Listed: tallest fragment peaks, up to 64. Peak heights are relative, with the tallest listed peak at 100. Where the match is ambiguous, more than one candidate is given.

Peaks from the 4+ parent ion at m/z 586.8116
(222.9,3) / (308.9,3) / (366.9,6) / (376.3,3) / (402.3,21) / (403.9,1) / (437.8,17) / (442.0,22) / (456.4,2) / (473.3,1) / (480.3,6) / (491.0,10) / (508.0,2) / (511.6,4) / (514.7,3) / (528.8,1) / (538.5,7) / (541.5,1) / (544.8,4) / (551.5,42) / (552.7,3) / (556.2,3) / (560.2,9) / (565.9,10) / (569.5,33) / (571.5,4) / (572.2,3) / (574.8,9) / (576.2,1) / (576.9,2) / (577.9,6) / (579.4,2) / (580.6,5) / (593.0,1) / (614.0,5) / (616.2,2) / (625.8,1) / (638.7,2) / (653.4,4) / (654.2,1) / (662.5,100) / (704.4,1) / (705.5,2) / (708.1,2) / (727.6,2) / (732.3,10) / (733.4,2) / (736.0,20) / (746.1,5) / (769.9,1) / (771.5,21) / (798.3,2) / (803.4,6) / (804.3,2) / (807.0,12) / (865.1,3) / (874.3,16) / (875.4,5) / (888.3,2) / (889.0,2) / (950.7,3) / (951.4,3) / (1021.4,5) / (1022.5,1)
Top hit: [TMT6plex]-EPLYAAFPGSHLTN[Deamidated]GDLRR (prob. 90%)
Modified residues: a TMT 6/10/11-plex tag on the N-terminus and deamidation on N14
Formula: C102[13C]4H163N28[15N]O31
Calculated mass: 2343.2174 Da
Precursor error: -0.1 ppm
Intensity explained: 63%
Bonds covered: 7 of 18
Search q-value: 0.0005
Species: Mus musculus
Neutral mass: 2343.217 Da
Fragment annotation:
402.3 b5^2+
437.8 b6^2+
442.0 y12^3+
491.0 y13^3+
569.5 b3
614.0 y11^2+
662.5 y12^2+
732.3 b4
733.4 b4 iso1
736.0 y13^2+
771.5 y14^2+
803.4 b5
804.3 b5 iso1
807.0 y15^2+
865.1 b14^2+
874.3 b6
875.4 b6 iso1
888.3 y16^2+
1021.4 b7
1022.5 b7 iso1

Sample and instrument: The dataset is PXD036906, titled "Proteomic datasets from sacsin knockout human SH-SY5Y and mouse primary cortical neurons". This sample is of Mus musculus origin. The peptides come from proteins digested with trypsin. The method of fragmentation was CID. MS2 resolution: low (0.5 m/z tolerance).